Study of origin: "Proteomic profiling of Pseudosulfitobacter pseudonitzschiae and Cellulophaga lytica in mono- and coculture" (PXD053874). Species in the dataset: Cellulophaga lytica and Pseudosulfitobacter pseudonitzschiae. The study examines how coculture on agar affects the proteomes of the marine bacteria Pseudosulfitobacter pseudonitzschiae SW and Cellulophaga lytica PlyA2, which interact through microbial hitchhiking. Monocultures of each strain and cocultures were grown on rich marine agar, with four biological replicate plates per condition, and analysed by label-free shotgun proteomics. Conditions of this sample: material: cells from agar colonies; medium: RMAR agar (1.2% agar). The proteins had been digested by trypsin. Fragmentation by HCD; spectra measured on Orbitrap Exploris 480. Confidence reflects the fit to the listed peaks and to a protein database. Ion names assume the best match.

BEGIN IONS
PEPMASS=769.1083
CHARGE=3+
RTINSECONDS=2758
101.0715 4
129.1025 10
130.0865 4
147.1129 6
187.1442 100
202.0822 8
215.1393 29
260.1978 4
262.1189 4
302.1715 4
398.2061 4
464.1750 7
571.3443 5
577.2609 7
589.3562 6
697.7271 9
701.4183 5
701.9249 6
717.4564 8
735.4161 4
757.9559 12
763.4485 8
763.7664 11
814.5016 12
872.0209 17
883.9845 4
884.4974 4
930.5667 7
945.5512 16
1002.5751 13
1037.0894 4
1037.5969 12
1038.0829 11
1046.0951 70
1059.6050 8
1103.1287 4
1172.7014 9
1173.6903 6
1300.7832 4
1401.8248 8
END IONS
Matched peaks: 129.1025: y_1-H2O, 130.0865: y_1-NH3, 147.1129: y_1, 187.1442: y_3++, 202.0822: internal SN, 215.1393: b_2, 260.1978: y_2, 262.1189: internal NF, 302.1715: b_3, 398.2061: b_4-H2O, 464.1750: internal SNFD, 571.3443: y_5-H2O, 589.3562: y_5, 697.7271: y_18+++, 701.4183: y_12++, 701.9249: y_12++ isotope, 717.4564: y_6, 757.9559: y_13++, 814.5016: y_14++, 872.0209: y_15++, 930.5667: y_8, 945.5512: y_16++, 1002.5751: y_17++, 1037.0894: y_18-H2O++, 1046.0951: y_18++, 1059.6050: y_9, 1172.7014: y_10, 1300.7832: y_11, 1401.8248: y_12
Candidates, best first:
* TLSNFDIITKLENVKSELLK [0.99]
Modified residues: none | Monoisotopic mass: 2304.2941 Da | Matched intensity: 84% | Cleavages seen: 16 of 19 | Source protein: Regulatory protein MerR (Celly_0695, F0RBR3) | Position in protein: 85-104 | Species: Cellulophaga lytica | Order not fixed by the main ion series: T1-L2, N13-V14, S16-E17